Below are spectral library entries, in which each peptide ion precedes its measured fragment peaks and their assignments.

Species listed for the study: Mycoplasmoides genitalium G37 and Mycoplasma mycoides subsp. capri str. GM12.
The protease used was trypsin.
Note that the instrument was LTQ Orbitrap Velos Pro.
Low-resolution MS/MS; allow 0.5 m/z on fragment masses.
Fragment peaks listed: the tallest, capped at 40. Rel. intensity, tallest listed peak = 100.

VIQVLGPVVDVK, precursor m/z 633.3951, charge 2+
341.27,7 b3
361.26,4 y3
440.35,15 b4
495.57,5
518.45,9 y10-H2O++
525.45,4 a5
527.31,18 y10++
553.45,52 b5
575.02,4 y11-H2O++
580.34,6
606.53,20
607.41,4
610.45,24 b6
611.59,4 b6 isotope
614.30,6
615.26,12
616.33,8
621.26,5
623.61,9
656.51,24 y6
708.58,5
713.55,100 y7
767.35,4
776.85,3
794.02,3
794.73,4
806.63,4 b8
826.65,26 y8
834.88,6
842.33,4
905.78,8 b9
906.73,3 b9 isotope
911.64,6
912.33,5
922.61,4
925.74,12 y9
989.75,4
1020.74,6 b10
1053.84,5 y10
1119.86,8 b11
Match probability: 0.99